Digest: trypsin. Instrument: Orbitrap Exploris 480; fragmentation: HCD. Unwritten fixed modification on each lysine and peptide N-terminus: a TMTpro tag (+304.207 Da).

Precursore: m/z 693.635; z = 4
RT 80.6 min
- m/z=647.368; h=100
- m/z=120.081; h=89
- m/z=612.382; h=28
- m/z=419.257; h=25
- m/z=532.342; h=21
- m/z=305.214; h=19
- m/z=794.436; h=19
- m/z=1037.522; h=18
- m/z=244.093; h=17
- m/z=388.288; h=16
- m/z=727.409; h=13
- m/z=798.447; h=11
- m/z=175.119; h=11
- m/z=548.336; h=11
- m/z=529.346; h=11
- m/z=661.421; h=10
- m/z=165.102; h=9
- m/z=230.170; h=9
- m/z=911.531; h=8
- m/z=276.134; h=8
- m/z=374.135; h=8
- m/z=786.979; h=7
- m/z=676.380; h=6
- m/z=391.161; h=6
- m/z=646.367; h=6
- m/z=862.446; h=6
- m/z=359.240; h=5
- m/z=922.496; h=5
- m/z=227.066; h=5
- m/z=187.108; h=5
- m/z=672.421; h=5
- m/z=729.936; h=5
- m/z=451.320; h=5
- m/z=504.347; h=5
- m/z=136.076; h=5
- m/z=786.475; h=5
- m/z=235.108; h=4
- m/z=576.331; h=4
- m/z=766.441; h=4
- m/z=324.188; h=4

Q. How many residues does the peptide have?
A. The peptide is 19 residues long.

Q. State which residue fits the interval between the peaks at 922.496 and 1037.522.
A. Here the gap is 115.026, a match for aspartate (D) with its residue mass of 115.027.

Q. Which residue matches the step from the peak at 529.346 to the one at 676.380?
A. They sit 147.034 apart, and that matches methionine (M) with oxidation (residue mass 147.035).

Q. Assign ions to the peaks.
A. y1 +R (175.12), y3 +AI (359.24), y5 +GI (529.35), y6 +M[+15.9949] (676.38), y8 +AD (862.45), b1 +N (419.26), b2 +L (532.34), b3 +D (647.37), b4 +F (794.44), b5 +Q (922.50), b6 +D (1037.52), y6-CH4SO (612.38), y7-CH4SO (727.41), y8-CH4SO (798.45), y9-CH4SO (911.53), a2 (504.35), a4 (766.44), int QD (244.09), int FQ (276.13), int DFQ (391.16), int DK (548.34), int LDK (661.42), F immonium (120.08), whole tag (305.21)

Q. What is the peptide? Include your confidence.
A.
* NLDFQDVLDKLADM[+15.9949]GIAIR (99%)

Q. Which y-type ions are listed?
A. y1, y3, y5, y6 and y8.

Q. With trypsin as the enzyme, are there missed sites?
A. 1, after K10.